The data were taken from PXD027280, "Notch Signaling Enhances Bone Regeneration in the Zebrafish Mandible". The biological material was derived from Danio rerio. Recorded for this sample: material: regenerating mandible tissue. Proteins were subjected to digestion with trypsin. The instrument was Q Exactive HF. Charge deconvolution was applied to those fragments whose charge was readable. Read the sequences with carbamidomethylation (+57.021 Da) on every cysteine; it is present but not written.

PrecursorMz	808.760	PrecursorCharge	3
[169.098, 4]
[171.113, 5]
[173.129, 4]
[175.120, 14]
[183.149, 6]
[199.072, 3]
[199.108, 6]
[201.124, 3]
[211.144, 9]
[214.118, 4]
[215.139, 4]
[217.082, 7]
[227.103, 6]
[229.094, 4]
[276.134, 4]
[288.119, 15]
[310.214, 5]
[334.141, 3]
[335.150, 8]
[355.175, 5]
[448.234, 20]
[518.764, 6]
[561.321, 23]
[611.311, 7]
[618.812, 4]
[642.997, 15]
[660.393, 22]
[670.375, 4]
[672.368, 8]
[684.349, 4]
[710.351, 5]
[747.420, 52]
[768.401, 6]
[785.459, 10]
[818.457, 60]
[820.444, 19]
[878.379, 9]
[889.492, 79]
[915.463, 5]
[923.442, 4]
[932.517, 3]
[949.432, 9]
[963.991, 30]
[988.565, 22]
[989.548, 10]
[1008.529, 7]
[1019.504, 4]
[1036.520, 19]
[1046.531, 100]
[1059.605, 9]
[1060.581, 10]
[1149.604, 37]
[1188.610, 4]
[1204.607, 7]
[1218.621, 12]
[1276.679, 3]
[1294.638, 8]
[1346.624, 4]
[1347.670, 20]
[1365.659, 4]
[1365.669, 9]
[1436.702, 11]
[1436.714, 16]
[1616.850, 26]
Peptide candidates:
1. AAAQNTQHTLLSEAVAASVLLCR (prob. 99%)
Modifications: only the fixed ones; Molecular formula: C102H174N32O34S; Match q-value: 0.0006; Source protein: Stalled ribosome sensor GCN1 (gcn1, A0AC58G8S1); Residues: 478-500; Precursor neutral mass: 2423.258 Da; Order not shown by the fragments: Q4-T9
Fragment ions:
[169.098, 4] unassigned
[171.113, 5] int AV
[173.129, 4] int LS-28
[175.120, 14] y1
[183.149, 6] unassigned
[199.072, 3] int SE-18
[199.108, 6] unassigned
[201.124, 3] int LS
[211.144, 9] unassigned
[214.118, 4] b3
[215.139, 4] int TL
[217.082, 7] int SE
[227.103, 6] unassigned
[229.094, 4] unassigned
[276.134, 4] unassigned
[288.119, 15] int SEA
[310.214, 5] unassigned
[334.141, 3] unassigned
[335.150, 8] y2
[355.175, 5] unassigned
[448.234, 20] y3
[518.764, 6] b10^2
[561.321, 23] y4
[611.311, 7] unassigned
[618.812, 4] b12^2
[642.997, 15] unassigned
[660.393, 22] y5
[670.375, 4] unassigned
[672.368, 8] unassigned
[684.349, 4] unassigned
[710.351, 5] b14-17^2
[747.420, 52] y6
[768.401, 6] b15^2
[785.459, 10] unassigned
[818.457, 60] y7
[820.444, 19] unassigned
[878.379, 9] unassigned
[889.492, 79] y8
[915.463, 5] unassigned
[923.442, 4] b9
[932.517, 3] unassigned
[949.432, 9] unassigned
[963.991, 30] unassigned
[988.565, 22] y9
[989.548, 10] unassigned
[1008.529, 7] a10
[1019.504, 4] b10-17
[1036.520, 19] b10
[1046.531, 100] unassigned
[1059.605, 9] y10
[1060.581, 10] unassigned
[1149.604, 37] b11
[1188.610, 4] unassigned
[1204.607, 7] unassigned
[1218.621, 12] b12-18
[1276.679, 3] unassigned
[1294.638, 8] unassigned
[1346.624, 4] unassigned
[1347.670, 20] b13-18
[1365.659, 4] unassigned
[1365.669, 9] b13
[1436.702, 11] unassigned
[1436.714, 16] b14
[1616.850, 26] unassigned